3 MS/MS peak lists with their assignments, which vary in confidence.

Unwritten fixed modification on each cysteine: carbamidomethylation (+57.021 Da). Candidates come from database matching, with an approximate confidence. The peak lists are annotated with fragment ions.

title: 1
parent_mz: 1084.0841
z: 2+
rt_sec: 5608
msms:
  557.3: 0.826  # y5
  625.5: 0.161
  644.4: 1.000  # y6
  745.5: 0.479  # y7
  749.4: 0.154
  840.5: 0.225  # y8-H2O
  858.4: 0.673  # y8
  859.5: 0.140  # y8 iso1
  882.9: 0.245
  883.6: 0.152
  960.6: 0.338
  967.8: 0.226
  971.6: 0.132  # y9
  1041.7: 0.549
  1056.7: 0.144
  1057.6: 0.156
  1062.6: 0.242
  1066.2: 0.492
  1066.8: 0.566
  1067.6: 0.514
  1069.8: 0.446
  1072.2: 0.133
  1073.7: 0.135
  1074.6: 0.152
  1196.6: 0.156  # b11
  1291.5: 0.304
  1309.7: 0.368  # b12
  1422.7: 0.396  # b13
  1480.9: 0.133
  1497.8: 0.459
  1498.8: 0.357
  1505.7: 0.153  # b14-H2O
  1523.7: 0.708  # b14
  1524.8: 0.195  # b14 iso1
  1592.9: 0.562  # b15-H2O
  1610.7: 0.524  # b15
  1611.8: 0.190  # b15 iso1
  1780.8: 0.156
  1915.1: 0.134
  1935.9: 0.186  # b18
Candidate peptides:
1. NLQVALEQAQTILTSPEVGR (0.90)
Molecular formula: C93H159N27O32; Monoisotopic mass: 2166.1644 Da; Protein: Nesprin-1 (Syne1, Q6ZWR6); Neutral mass: 2166.154 Da; Order not fixed by the main ion series: N1-T11, P16-V18, G19-R20

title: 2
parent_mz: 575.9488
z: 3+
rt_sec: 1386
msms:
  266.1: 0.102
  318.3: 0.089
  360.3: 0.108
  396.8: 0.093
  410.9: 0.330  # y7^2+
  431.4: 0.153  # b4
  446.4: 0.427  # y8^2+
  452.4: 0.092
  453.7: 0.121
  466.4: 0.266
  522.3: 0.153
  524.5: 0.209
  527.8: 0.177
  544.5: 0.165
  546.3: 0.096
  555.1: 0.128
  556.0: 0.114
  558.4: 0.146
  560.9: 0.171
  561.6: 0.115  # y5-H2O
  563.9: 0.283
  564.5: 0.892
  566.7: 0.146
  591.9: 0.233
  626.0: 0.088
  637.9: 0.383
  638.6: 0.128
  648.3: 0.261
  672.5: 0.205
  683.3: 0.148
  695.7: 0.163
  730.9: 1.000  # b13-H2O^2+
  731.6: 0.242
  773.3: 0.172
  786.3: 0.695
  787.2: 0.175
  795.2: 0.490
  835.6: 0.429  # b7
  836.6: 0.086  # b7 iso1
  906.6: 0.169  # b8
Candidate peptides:
1. LDDSQM(ox)EALQFALTK (0.60)
2. none of these (0.40)
Neutral mass: 1724.825 Da

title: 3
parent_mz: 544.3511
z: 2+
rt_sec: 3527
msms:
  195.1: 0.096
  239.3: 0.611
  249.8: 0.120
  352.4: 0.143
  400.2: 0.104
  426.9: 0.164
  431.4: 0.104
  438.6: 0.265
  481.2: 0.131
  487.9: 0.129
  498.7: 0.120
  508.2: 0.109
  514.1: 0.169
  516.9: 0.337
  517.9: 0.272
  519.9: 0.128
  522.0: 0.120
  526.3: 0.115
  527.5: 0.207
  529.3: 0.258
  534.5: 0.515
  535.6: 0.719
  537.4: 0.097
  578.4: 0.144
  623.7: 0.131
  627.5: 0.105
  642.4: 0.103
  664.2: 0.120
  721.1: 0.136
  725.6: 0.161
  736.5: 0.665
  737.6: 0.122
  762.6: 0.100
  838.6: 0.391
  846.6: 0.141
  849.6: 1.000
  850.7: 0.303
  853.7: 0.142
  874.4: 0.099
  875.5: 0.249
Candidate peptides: no reliable match
Neutral mass: 1086.688 Da

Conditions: The sample was taken from Mus musculus. Digestion protease: trypsin. The instrument used was LTQ Orbitrap. Low-resolution MS/MS; allow 0.5 m/z on fragment masses.